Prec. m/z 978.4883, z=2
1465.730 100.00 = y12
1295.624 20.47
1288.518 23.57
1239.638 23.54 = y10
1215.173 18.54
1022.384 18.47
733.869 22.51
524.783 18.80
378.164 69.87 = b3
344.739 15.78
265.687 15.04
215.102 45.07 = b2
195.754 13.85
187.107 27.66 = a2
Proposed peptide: DVYLPEGTWIDYQTKK
Conf.: 0.90
PTMs: none; Error: -2.9 ppm; Explained intensity: 61%; Backbone bonds with an ion: 4 of 15; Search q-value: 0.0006; Stretches of unproven order: D1-V2, P5-E6, G7-K16

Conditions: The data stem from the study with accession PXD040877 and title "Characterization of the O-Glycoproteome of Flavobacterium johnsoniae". The sample was taken from Flavobacterium johnsoniae UW101. The enzyme used for digestion was trypsin. Spectrometer: Orbitrap Fusion Lumos.